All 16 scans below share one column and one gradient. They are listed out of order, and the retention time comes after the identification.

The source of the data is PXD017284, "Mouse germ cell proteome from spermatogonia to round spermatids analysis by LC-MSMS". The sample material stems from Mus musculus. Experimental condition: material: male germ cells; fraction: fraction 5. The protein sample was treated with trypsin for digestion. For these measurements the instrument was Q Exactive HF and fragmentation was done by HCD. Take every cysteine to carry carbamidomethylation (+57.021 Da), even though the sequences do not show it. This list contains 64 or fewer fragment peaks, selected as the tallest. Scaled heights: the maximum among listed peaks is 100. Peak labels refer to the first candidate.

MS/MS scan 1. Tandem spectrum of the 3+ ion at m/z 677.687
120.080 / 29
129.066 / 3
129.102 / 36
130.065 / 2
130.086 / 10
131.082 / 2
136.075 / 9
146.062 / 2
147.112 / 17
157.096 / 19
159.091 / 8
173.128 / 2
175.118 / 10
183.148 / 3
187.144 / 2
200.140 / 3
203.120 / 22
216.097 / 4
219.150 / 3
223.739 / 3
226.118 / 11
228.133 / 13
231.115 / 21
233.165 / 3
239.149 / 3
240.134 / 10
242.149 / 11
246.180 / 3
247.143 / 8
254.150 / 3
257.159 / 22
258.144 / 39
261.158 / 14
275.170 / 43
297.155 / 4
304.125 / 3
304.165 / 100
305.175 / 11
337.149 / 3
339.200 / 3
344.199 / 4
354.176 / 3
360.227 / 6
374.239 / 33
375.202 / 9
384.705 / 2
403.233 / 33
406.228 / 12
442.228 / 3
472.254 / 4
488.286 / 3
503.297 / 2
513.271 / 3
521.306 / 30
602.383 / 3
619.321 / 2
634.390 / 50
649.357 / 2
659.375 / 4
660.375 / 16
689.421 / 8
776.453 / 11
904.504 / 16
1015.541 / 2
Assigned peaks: y1 (147.11) | y2 (246.18) | y3^2+ (173.13) | y6 (602.38) | y7 (689.42) | y8 (776.45) | y10 (904.50) | b2 (231.12) | b3 (344.20) | b4 (472.25) | y1-18 (129.10) | y1-17 (130.09) | y11-17 (1015.54) | a2 (203.12)
Candidate peptides:
#1 MVLQPQAGSSQGASSGLSVVK, 99%
Retention time: 51.7 min

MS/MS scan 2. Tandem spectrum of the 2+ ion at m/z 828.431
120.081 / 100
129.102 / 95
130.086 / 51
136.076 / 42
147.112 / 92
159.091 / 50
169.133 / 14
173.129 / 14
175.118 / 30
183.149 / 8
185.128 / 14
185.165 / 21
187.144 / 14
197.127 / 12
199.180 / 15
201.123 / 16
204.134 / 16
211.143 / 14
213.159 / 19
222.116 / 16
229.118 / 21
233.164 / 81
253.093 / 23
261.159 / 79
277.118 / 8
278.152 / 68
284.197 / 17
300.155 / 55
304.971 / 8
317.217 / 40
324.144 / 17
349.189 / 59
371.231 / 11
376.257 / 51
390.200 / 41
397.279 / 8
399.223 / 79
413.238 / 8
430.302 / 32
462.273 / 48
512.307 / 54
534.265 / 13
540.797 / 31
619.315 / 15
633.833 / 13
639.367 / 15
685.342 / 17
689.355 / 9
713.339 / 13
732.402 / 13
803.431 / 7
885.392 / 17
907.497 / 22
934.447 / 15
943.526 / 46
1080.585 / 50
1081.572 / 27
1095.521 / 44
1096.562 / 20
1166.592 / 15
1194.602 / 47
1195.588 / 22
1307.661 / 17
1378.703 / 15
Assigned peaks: y1 (147.11) | y2 (278.15) | y3 (349.19) | y4 (462.27) | y9 (943.53) | y10 (1080.59) | y10^2+ (540.80) | y11^2+ (633.83) | b2 (261.16) | b3 (390.20) | b5 (713.34) | b7 (885.39) | b9 (1095.52) | b10 (1194.60) | b11 (1307.66) | b12 (1378.70) | y1-18 (129.10) | y1-17 (130.09) | y12-18^2+ (689.36) | a2 (233.16) | a5 (685.34) | a10 (1166.59) | int. PL-28 (183.15) | int. LA (185.13) | int. LV-28 (185.17) | int. PL (211.14) | int. LV (213.16) | int. HD (253.09) | int. FE (277.12) | int. VLA (284.20) | int. WH (324.14) | int. LVLA (397.28) | immonium F (120.08) | immonium W (159.09)
Candidate peptides:
#1 LFEWHDGPLVLAMK, 99%
Retention time: 78.3 min

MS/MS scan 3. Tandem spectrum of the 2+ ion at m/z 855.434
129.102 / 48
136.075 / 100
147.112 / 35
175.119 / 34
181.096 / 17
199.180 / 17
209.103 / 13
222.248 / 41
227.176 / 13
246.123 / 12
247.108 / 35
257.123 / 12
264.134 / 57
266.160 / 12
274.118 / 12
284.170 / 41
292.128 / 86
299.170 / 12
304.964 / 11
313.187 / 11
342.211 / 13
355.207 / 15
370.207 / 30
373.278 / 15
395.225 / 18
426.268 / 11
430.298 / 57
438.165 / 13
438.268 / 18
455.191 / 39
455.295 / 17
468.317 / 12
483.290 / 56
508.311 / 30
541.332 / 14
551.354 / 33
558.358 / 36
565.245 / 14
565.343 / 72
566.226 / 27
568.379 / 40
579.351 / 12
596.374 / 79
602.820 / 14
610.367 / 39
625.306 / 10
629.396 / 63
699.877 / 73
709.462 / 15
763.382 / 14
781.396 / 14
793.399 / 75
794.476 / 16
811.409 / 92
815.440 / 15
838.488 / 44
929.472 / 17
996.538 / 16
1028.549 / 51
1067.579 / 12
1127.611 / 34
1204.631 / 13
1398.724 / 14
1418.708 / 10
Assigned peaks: y1 (147.11) | y2 (284.17) | y3 (355.21) | y5 (565.34) | y7 (815.44) | y8 (929.47) | y9 (1028.55) | y10 (1127.61) | b2 (292.13) | b3 (455.19) | y1-18 (129.10) | y2-18 (266.16) | b2-18 (274.12) | b3-17 (438.17) | b4-18 (565.25) | b4-17 (566.23) | b6-18 (763.38) | a2 (264.13) | int. VVN (313.19) | immonium Y (136.08)
Candidate peptides:
#1 QYYQVVNSYPLAHK, 99%
Retention time: 47.8 min

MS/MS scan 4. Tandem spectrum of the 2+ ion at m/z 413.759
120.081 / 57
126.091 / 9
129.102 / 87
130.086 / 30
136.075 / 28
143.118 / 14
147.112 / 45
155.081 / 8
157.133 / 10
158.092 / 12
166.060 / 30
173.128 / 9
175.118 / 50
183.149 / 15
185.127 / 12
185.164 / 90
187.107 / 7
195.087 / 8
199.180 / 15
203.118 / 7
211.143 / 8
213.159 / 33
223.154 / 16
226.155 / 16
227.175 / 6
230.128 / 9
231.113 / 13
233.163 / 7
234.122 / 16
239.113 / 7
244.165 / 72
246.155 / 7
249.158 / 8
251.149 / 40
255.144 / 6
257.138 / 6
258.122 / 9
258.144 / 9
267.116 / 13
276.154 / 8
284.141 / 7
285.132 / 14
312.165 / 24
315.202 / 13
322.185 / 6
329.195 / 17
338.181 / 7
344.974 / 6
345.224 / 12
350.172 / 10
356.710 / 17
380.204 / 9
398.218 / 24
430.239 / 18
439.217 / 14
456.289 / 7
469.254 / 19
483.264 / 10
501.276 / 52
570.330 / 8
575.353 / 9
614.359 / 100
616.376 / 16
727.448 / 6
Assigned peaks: y1 (175.12) | y3 (329.20) | y4 (430.24) | y5 (501.28) | y6 (614.36) | y7 (727.45) | b2 (213.16) | y1-17 (158.09) | y3-17 (312.17) | y5-18 (483.26) | a2 (185.16)
Candidate peptides:
#1 VIIATPGR, 99%
Retention time: 29.5 min

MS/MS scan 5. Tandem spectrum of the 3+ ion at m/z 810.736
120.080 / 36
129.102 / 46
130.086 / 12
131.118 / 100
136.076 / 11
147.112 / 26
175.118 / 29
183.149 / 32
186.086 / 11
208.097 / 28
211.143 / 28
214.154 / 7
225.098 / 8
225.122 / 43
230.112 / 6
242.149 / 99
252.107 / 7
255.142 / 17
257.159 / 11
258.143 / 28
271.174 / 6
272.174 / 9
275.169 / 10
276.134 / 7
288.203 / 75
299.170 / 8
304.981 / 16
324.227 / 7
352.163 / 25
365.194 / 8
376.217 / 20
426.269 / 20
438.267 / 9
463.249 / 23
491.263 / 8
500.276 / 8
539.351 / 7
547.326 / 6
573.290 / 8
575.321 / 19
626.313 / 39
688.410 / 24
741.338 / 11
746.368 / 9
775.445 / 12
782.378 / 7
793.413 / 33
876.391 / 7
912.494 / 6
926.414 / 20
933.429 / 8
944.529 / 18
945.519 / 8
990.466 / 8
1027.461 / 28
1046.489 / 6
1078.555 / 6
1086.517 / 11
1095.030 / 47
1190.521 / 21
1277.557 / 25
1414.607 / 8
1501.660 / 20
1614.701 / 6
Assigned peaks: y1 (147.11) | y2 (275.17) | y3 (376.22) | y4 (463.25) | y5 (626.31) | y6 (741.34) | y8 (926.41) | y9 (1027.46) | y10 (1190.52) | y11 (1277.56) | y12 (1414.61) | y13 (1501.66) | y15^2+ (876.39) | y16^2+ (933.43) | y18^2+ (1046.49) | y19^2+ (1095.03) | b2 (242.15) | y1-18 (129.10) | y1-17 (130.09) | y2-18 (257.16) | y2-17 (258.14) | y19-17^2+ (1086.52) | b2-17 (225.12) | b9-17^2+ (500.28) | a2 (214.15) | int. PL-28 (183.15) | int. GQ (186.09) | int. PL (211.14) | int. SH (225.10) | int. TQ (230.11) | int. NH (252.11) | int. PLL (324.23) | int. LNH (365.19) | int. PLLN (438.27) | int. PLLNHL (688.41) | immonium Y (136.08)
Candidate peptides:
#1 LQPLLNHLSHSYTGQDYSTQK, 99%
Retention time: 47.8 min

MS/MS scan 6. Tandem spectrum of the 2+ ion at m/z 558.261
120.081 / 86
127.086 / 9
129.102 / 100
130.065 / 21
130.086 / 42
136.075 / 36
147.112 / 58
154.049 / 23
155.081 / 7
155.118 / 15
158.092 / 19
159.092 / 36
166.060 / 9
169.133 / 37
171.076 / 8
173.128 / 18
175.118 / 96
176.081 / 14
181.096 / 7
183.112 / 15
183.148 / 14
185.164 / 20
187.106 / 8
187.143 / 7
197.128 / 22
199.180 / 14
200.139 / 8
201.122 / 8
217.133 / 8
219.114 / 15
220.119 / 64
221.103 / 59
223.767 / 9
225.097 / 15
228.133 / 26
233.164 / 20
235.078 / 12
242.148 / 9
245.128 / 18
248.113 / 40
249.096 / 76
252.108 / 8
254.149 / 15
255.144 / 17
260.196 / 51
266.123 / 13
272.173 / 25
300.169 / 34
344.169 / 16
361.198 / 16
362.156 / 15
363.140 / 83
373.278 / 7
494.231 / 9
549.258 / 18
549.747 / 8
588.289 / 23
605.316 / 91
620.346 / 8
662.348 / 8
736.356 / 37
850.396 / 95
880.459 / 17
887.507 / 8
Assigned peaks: y1 (175.12) | y2 (361.20) | y4 (605.32) | y5 (736.36) | y6 (850.40) | y7^2+ (494.23) | b2 (266.12) | y1-17 (158.09) | y2-17 (344.17) | y4-17 (588.29) | b2-18 (248.11) | b2-17 (249.10) | b3-18 (362.16) | b3-17 (363.14) | prec-18^2+ (549.26) | prec-17^2+ (549.75) | int. PF-28 (217.13) | int. PF (245.13) | int. HN (252.11) | immonium F (120.08) | immonium W (159.09)
Candidate peptides:
#1 QHNMPFWR, 99%
Retention time: 44.8 min

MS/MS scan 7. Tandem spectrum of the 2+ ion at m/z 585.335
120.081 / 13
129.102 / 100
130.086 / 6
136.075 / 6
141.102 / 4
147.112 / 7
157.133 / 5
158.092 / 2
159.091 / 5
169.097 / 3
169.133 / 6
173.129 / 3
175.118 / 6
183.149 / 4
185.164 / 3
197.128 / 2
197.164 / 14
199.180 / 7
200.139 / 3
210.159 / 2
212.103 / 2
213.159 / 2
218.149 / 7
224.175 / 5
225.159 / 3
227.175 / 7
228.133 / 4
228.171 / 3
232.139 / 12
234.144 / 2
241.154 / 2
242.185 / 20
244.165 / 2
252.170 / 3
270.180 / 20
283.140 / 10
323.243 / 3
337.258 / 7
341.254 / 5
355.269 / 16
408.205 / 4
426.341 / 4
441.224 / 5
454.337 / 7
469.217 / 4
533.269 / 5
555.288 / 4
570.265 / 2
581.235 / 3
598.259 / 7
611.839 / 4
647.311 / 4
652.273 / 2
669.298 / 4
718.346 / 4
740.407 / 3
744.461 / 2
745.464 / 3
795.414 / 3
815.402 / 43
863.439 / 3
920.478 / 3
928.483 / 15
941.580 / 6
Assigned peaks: y1 (147.11) | y2 (218.15) | y4 (533.27) | y5 (647.31) | y6 (718.35) | y7 (815.40) | y7^2+ (408.21) | y8 (928.48) | b2 (242.19) | b3 (355.27) | y1-18 (129.10) | y1-17 (130.09) | y2-18 (200.14) | b2-18 (224.18) | b2-17 (225.16) | b3-18 (337.26) | int. PAN (283.14) | int. PANW (469.22) | int. PANWE (598.26) | int. PANWEA (669.30) | immonium W (159.09)
Candidate peptides:
#1 LKLPANWEAK, 99%
Retention time: 45.6 min

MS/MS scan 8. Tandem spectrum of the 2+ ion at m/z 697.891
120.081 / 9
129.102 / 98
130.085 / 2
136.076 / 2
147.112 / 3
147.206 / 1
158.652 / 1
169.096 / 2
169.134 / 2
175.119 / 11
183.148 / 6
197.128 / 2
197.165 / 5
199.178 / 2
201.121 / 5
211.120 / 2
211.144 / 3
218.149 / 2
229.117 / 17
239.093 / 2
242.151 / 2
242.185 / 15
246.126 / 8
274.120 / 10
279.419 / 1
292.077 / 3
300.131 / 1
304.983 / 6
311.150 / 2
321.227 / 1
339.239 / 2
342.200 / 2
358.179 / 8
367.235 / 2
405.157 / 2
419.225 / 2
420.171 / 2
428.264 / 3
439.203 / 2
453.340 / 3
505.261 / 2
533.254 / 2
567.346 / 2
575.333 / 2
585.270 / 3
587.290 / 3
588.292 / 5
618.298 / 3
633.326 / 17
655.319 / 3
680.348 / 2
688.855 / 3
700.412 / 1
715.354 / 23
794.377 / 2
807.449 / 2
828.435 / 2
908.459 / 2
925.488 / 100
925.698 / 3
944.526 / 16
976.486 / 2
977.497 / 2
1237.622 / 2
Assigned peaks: y1 (175.12) | y5 (618.30) | y6 (715.35) | y6^2+ (358.18) | y7 (828.44) | y8 (925.49) | b2 (229.12) | b3 (342.20) | b5 (567.35) | y8-17 (908.46) | a2 (201.12) | int. LKP (339.24)
Candidate peptides:
#1 IDLKPLPPMTNR, 99%
Retention time: 48.6 min

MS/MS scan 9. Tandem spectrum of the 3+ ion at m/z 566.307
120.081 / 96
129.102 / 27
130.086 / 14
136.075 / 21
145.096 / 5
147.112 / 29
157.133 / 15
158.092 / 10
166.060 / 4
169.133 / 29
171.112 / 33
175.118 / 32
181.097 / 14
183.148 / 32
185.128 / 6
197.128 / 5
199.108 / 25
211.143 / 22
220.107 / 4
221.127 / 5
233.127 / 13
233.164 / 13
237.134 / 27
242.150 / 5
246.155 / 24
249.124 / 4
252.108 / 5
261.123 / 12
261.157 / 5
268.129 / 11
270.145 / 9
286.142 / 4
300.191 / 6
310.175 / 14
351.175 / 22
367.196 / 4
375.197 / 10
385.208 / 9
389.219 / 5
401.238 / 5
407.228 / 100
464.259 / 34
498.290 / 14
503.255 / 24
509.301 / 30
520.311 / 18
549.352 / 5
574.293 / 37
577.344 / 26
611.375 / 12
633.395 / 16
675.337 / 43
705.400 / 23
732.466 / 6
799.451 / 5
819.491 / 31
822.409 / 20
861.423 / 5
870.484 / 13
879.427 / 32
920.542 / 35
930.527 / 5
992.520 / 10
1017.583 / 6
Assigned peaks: y1 (175.12) | y2 (246.16) | y3 (375.20) | y4 (503.26) | y5 (574.29) | y6 (675.34) | y7 (822.41) | y8 (879.43) | y9 (992.52) | b2 (237.13) | b3 (351.18) | b4 (464.26) | b5 (577.34) | b6 (705.40) | y1-17 (158.09) | y8-18 (861.42) | a5 (549.35) | int. LG (171.11) | int. FT-28 (221.13) | int. LQ (242.15) | int. FT (249.12) | int. HN (252.11) | immonium F (120.08)
Candidate peptides:
#1 VHNLLQLGFTAQEAR, 99%
Likely co-fragmented peptide: LPTSVLLPYK (2+, m/z 565.84): y1 (147.11) | b2 (211.14) | y2 (310.18) | y3 (407.23) | b5 (498.29) | y4 (520.31) | b6 (611.38) | y5 (633.40) | y6 (732.47) | y7 (819.49) | y8 (920.54)
Retention time: 64.0 min

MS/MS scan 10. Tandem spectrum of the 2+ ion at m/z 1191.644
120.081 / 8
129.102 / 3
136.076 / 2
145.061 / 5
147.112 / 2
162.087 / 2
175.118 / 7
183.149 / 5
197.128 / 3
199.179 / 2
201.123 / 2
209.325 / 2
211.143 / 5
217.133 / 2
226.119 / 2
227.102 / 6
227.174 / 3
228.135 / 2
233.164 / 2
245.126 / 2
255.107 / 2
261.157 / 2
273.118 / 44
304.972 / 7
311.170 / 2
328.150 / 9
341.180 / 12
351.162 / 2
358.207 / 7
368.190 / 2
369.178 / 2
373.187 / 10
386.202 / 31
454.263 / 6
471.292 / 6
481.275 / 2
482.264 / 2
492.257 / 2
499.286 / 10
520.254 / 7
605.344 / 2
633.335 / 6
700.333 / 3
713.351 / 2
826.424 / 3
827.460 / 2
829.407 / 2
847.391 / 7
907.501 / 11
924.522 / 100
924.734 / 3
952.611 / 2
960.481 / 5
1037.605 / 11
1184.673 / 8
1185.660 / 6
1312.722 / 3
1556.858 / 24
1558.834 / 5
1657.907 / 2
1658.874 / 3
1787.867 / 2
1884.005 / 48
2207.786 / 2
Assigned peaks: y1 (175.12) | y7 (827.46) | y8 (924.52) | y9 (1037.61) | y10 (1184.67) | y11 (1312.72) | y13 (1556.86) | y14 (1657.91) | y16 (1884.01) | b2 (145.06) | b3 (273.12) | b4 (386.20) | b5 (499.29) | b8 (826.42) | y8-17 (907.50) | b3-18 (255.11) | b4-18 (368.19) | b4-17 (369.18) | b5-18 (481.28) | b5-17 (482.26) | a3 (245.13) | a4 (358.21) | a5 (471.29) | int. LP-28 (183.15) | int. LL-28 (199.18) | int. LP (211.14) | int. PE (227.10) | int. LL (227.17) | int. LN (228.14) | int. FI-28 (233.16) | int. FI (261.16) | int. PET (328.15) | int. PFQ (373.19) | int. PFQF (520.25) | int. PFQFI (633.34) | immonium F (120.08)
Candidate peptides:
#1 SGQLLPETPFQFIPPNTLNLR, 99%
Retention time: 84.1 min

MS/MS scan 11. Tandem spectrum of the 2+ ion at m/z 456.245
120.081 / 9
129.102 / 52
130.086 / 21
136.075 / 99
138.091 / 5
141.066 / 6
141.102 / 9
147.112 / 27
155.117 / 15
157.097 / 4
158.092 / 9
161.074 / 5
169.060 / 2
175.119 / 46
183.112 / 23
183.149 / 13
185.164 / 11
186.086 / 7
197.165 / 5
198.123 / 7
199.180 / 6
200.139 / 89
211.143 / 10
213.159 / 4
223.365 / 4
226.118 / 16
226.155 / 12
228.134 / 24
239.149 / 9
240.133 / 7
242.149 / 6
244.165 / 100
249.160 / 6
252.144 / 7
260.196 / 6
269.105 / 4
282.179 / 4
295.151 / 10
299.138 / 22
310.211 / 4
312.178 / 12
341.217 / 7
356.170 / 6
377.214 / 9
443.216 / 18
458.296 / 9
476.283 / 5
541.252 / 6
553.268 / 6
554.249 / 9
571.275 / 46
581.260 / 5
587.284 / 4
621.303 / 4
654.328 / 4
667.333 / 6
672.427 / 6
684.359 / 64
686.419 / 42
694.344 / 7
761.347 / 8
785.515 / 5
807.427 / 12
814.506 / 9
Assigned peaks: y1 (175.12) | y2 (312.18) | y3 (443.22) | y4 (571.28) | y5 (684.36) | b2 (228.13) | b3 (341.22) | y1-17 (158.09) | y2-17 (295.15) | y4-18 (553.27) | y4-17 (554.25) | y5-17 (667.33) | a2 (200.14)
Candidate peptides:
#1 NLLQMHR, 98%
Retention time: 29.3 min

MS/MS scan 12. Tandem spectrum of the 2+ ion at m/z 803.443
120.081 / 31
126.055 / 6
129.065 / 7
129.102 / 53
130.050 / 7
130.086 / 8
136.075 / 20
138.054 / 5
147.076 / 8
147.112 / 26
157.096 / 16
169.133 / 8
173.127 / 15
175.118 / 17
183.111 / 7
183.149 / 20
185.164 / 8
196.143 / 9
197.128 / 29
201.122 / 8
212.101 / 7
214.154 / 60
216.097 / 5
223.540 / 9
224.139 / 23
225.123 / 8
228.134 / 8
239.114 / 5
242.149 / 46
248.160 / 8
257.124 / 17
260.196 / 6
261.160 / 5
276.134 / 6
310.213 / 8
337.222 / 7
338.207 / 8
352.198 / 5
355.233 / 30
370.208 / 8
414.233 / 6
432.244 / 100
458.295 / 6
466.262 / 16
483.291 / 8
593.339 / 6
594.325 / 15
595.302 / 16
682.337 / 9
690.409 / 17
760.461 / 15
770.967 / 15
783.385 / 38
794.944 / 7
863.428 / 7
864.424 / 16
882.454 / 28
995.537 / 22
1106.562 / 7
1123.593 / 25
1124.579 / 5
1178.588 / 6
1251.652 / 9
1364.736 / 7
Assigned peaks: y1 (147.11) | y2 (248.16) | y4 (432.24) | y5 (595.30) | y6 (682.34) | y7 (783.39) | y8 (882.45) | y9 (995.54) | y10 (1123.59) | y11 (1251.65) | y12 (1364.74) | b2 (242.15) | b3 (355.23) | b4 (483.29) | y1-18 (129.10) | y1-17 (130.09) | y4-18 (414.23) | y10-17 (1106.56) | b2-18 (224.14) | b2-17 (225.12) | b3-18 (337.22) | b3-17 (338.21) | b4-17 (466.26) | b5-18 (593.34) | b5-17 (594.33) | a2 (214.15) | int. VT-28 (173.13) | int. VT-18 (183.11) | int. VT (201.12) | int. QQ (257.12) | int. LQQ (370.21) | immonium Y (136.08)
Candidate peptides:
#1 QLLQQLVTSYPSTK, 99%
Retention time: 66.1 min

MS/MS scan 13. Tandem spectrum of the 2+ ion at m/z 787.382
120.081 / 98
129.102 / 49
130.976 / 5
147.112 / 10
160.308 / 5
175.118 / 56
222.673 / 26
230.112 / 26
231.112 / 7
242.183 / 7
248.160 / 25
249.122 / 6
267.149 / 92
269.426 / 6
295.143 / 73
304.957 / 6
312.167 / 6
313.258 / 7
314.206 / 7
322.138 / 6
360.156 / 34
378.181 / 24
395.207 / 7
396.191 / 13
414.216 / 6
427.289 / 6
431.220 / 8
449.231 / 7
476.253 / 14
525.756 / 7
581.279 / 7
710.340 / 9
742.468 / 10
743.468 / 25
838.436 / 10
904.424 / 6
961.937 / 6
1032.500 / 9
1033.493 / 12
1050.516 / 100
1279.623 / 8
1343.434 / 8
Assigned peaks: y1 (147.11) | y2 (248.16) | y4 (449.23) | y6 (710.34) | y7 (838.44) | y9 (1050.52) | y9^2+ (525.76) | y11 (1279.62) | b2 (295.14) | b3 (396.19) | y1-18 (129.10) | y4-18 (431.22) | y9-18 (1032.50) | y9-17 (1033.49) | y10-17^2+ (581.28) | b3-18 (378.18) | a2 (267.15) | int. TQ (230.11) | int. FT-18 (231.11) | int. FT (249.12) | immonium F (120.08)
Candidate peptides:
#1 FFTQPDKNFSNTK, 99%
Retention time: 37.3 min

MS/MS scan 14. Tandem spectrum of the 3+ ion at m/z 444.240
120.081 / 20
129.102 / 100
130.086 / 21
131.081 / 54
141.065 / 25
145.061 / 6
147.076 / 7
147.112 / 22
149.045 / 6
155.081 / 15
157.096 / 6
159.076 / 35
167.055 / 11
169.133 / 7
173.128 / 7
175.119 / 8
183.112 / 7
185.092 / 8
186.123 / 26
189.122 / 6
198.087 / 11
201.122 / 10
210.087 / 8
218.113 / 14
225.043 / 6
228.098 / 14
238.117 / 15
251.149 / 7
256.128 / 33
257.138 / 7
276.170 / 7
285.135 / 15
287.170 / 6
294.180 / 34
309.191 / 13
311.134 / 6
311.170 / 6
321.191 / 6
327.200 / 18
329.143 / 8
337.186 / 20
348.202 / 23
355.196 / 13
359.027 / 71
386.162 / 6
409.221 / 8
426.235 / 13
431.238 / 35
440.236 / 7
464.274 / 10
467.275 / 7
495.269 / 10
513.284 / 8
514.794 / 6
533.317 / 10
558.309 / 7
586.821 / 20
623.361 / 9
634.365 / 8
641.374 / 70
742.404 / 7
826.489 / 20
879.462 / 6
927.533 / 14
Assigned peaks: y1 (147.11) | y2 (294.18) | y3 (431.24) | y5 (641.37) | y5^2+ (321.19) | y7 (826.49) | y8 (927.53) | y8^2+ (464.27) | y9^2+ (514.79) | y10^2+ (558.31) | y11^2+ (586.82) | b2 (159.08) | y1-18 (129.10) | y1-17 (130.09) | y2-18 (276.17) | b2-18 (141.07) | b3-18 (198.09) | b5-18 (386.16) | a2 (131.08) | int. TGK (287.17) | int. PLH (348.20) | int. PLHF (495.27) | immonium F (120.08)
Candidate peptides:
#1 GTGSTTGKPLHFK, 99%
Retention time: 18.9 min

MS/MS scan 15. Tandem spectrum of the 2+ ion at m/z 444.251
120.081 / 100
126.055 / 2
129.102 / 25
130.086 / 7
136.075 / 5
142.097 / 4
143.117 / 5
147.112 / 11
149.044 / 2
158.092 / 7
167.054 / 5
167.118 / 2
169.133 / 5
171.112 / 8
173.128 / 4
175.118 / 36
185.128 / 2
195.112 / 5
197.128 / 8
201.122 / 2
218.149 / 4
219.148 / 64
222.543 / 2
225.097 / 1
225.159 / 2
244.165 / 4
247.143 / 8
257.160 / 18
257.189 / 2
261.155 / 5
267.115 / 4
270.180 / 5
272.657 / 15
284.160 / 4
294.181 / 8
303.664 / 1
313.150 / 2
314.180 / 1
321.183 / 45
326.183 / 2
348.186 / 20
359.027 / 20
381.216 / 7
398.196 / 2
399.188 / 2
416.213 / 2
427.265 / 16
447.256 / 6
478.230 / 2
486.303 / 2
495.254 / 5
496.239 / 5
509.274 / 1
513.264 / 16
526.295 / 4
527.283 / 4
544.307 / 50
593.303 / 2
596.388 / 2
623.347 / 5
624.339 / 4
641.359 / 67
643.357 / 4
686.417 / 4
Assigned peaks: y1 (147.11) | y2 (261.16) | y3 (348.19) | y4 (447.26) | y5 (544.31) | y5^2+ (272.66) | y6 (641.36) | y6^2+ (321.18) | b2 (247.14) | y1-18 (129.10) | y1-17 (130.09) | y5-18 (526.30) | y5-17 (527.28) | y6-18 (623.35) | b3-18 (326.18) | a2 (219.15) | int. PP-28 (167.12) | int. VP-28 (169.13) | int. PP (195.11) | int. VP (197.13) | int. PVS (284.16) | int. VPP (294.18) | int. PPVSN (495.25) | immonium F (120.08)
Candidate peptides:
#1 FVPPVSNK, 99%
Retention time: 26.9 min

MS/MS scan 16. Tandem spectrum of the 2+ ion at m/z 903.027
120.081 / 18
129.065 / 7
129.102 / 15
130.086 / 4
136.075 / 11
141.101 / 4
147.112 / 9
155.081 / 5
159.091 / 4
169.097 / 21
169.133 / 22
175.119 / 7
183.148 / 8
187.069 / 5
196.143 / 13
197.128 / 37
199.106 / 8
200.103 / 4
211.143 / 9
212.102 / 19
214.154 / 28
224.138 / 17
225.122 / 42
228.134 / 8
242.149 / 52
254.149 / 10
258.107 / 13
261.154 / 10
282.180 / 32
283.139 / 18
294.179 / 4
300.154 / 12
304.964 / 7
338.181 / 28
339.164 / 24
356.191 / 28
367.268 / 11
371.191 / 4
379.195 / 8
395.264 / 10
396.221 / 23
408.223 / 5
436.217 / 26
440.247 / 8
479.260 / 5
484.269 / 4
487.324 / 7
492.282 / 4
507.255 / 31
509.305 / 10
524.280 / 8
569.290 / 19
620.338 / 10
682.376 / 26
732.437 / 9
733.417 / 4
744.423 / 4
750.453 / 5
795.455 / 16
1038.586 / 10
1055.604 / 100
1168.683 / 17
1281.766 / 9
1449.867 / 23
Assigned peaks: y1 (147.11) | y2 (261.15) | y4 (487.32) | y6 (744.42) | y9 (1055.60) | y10 (1168.68) | y11 (1281.77) | y13 (1449.87) | b2 (242.15) | b3 (356.19) | b5 (524.28) | b7 (750.45) | y1-18 (129.10) | y1-17 (130.09) | y9-17 (1038.59) | b2-18 (224.14) | b2-17 (225.12) | b3-18 (338.18) | b3-17 (339.16) | b4-17 (436.22) | b5-17 (507.26) | b6-17 (620.34) | b7-18 (732.44) | b7-17 (733.42) | a2 (214.15) | int. PA-28 (141.10) | int. PA (169.10) | int. IP-28 (183.15) | int. PT (199.11) | int. IP (211.14) | int. NP (212.10) | int. LN (228.13) | int. QE (258.11) | int. PAL (282.18) | int. NPA (283.14) | int. LQE (371.19) | int. PALI (395.26) | int. LNPA (396.22) | int. PTLQ (440.25) | int. PTLQE (569.29) | int. PTLQEL (682.38)
Candidate peptides:
#1 QLNPALIPTLQELLNK, 99%
Retention time: 84.4 min